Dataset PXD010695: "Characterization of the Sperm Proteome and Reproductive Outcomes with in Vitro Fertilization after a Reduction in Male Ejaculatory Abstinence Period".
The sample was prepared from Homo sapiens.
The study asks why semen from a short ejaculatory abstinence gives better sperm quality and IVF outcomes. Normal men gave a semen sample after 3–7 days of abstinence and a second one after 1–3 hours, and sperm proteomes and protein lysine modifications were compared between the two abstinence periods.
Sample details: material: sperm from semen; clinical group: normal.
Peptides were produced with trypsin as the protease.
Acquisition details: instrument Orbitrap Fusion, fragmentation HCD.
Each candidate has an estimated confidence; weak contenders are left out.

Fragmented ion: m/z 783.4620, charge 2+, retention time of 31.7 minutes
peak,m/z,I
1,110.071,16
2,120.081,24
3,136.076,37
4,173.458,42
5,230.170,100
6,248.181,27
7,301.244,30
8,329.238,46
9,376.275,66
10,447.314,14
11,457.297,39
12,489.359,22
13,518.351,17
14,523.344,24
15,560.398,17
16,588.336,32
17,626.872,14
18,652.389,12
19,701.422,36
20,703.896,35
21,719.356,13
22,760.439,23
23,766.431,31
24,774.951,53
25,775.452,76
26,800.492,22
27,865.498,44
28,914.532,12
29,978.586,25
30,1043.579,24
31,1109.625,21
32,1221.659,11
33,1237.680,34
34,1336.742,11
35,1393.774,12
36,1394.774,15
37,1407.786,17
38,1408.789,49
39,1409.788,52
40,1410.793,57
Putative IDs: {"(+229.16)-VQMIVNEFK(+229.16)": "near certain"}
PTMs: a TMT 6/10/11-plex tag on the N-terminus and a TMT 6/10/11-plex tag on K9
Formula: C66[13C]8H122N14[15N]2O18S
Monoisotopic mass: 1564.9053 Da
Error: +2.7 ppm
Backbone bonds with an ion: 8 of 8
From protein: Dynein axonemal heavy chain 2 (DNAH2, Q9P225)
Species: Homo sapiens
Precursor neutral mass: 1564.909 Da
Explained peaks: 120.081 (imm(F)), 230.170 (intact tag), 301.244 (a1), 329.238 (b1), 376.275 (y1), 457.297 (b2), 523.344 (y2), 588.336 (b3), 652.389 (y3), 701.422 (b4), 766.431 (y4), 774.951 (parent-NH3++), 775.452 (parent-NH3++ 13C), 800.492 (b5), 865.498 (y5), 914.532 (b6), 978.586 (y6), 1043.579 (b7), 1109.625 (y7), 1237.680 (y8)